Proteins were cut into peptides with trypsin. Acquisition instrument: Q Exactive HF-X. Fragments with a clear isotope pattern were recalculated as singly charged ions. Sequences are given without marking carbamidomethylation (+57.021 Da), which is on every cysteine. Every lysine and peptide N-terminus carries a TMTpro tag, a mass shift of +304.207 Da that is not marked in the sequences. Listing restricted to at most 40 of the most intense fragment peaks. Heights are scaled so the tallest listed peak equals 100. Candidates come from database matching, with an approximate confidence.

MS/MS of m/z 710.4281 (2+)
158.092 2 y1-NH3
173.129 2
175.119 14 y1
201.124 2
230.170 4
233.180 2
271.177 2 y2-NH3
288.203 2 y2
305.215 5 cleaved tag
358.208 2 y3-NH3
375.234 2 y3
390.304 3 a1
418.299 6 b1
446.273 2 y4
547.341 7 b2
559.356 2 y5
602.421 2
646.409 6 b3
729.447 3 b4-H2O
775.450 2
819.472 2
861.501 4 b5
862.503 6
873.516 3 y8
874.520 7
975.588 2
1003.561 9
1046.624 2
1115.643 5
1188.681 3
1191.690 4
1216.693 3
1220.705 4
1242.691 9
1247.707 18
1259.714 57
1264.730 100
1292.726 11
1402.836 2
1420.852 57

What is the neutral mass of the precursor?
1418.842 Da, from (m/z − 1.00728) × 2.

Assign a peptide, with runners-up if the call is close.
LEVTNLASIR, 99%

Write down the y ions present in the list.
y1, y2, y3, y4, y5 and y8.

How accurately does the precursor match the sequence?
The error is -0.1 ppm relative to the theoretical m/z of 710.4282.